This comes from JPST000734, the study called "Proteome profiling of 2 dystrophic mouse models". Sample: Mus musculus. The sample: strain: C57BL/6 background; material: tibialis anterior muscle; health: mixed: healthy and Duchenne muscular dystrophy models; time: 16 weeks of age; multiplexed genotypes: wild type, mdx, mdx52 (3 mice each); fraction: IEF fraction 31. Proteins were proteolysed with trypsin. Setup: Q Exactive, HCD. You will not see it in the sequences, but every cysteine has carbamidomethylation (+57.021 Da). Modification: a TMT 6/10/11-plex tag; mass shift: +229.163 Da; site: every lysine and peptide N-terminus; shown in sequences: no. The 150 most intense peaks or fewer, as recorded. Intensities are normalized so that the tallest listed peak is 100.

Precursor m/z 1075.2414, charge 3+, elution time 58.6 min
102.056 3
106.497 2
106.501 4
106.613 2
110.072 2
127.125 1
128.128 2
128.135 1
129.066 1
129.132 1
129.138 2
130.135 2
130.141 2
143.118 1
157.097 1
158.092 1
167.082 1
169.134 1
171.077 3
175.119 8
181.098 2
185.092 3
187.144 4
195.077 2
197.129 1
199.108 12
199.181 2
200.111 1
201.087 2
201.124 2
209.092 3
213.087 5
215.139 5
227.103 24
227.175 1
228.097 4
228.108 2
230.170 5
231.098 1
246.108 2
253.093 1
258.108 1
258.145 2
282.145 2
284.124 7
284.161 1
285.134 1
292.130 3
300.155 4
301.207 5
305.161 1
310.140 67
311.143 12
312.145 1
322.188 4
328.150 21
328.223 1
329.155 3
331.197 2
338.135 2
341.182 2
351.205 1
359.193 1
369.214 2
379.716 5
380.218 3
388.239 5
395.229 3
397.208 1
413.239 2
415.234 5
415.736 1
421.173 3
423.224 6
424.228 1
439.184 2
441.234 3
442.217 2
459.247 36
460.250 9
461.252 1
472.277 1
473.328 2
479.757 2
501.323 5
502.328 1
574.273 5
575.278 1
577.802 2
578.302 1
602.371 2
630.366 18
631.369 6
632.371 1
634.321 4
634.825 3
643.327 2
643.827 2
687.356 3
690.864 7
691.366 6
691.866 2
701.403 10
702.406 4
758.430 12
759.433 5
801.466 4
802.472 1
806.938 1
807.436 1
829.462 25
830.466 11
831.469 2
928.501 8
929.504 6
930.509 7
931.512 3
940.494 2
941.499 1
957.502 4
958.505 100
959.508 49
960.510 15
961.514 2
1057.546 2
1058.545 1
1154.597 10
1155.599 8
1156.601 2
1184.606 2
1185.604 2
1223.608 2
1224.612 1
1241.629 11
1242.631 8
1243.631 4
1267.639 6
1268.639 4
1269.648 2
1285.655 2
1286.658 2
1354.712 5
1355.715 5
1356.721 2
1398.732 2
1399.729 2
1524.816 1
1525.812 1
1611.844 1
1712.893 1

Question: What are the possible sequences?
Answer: ASLEAGAEPETIITSGLISPEGLAIDHFR (prob. 99%)

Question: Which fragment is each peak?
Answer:
ion	m/z
immonium E	102.06
immonium H	110.07
tag reporter	127.13
tag reporter	128.13
tag reporter	128.14
internal-AG	129.07
tag reporter	129.13
tag reporter	129.14
tag reporter	130.14
tag reporter	130.14
internal-SP-CO	157.10
y1-NH3	158.09
internal-SP-H2O	167.08
y1	175.12
internal-SP	185.09
internal-TI-CO	187.14
internal-TI-H2O	197.13
internal-EP-CO	199.11
internal-II-CO	199.18
internal-EP-CO 13C	200.11
internal-EA	201.09
internal-SL	201.12
internal-EP-H2O	209.09
internal-ET-H2O	213.09
internal-TI	215.14
internal-EP	227.10
internal-II	227.18
internal-TSG-H2O	228.10
internal-EP 13C	228.11
tag ion	230.17
internal-ET	231.10
internal-TSG	246.11
internal-DH	253.09
internal-EAG	258.11
internal-SGL	258.15
internal-EGL-H2O	282.15
internal-PEG	284.12
internal-HF	285.13
internal-EGL	300.16
b1	301.21
y2-NH3	305.16
internal-PET-H2O	310.14
internal-PET-H2O 13C	311.14
internal-PET-H2O 13C2	312.15
y2	322.19
internal-PET	328.15
internal-TII	328.22
internal-PET 13C	329.16
internal-ITSG	359.19
b2	388.24
internal-PEGL	397.21
internal-LAID	413.24
y3-H2O	441.23
y3-NH3	442.22
y3	459.25
y3 13C	460.25
y3 13C2	461.25
a3	473.33
b3	501.32
b3 13C	502.33
y4	574.27
y4 13C	575.28
y10^2	577.80
y10^2 13C	578.30
a4	602.37
b4	630.37
b4 13C	631.37
b4 13C2	632.37
y5	687.36
b5	701.40
b5 13C	702.41
b6	758.43
b6 13C	759.43
a7	801.47
a7 13C	802.47
b7	829.46
b7 13C	830.47
b7 13C2	831.47
y8	928.50
y8 13C	929.50
a8	930.51
a8 13C	931.51
b8-H2O	940.49
b8-H2O 13C	941.50
b8	958.51
b8 13C	959.51
b8 13C2	960.51
b8 13C3	961.51
y9	1057.55
y9 13C	1058.55
y10	1154.60
y10 13C	1155.60
a10	1156.60
b10	1184.61
b10 13C	1185.60
y11-H2O	1223.61
y11-H2O 13C	1224.61
y11	1241.63
y11 13C	1242.63
y11 13C2	1243.63
b11-H2O	1267.64
b11-H2O 13C	1268.64
b11-H2O 13C2	1269.65
b11	1285.66
b11 13C	1286.66
y12	1354.71
y12 13C	1355.72
y12 13C2	1356.72
b12	1398.73
b12 13C	1399.73
y14	1524.82
y14 13C	1525.81
y15	1611.84
y16	1712.89

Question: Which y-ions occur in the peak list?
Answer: y1, y2, y3, y4, y5, y8, y9, y10, y11, y12, y14, y15 and y16.

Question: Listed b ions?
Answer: b1, b2, b3, b4, b5, b6, b7, b8, b10, b11 and b12.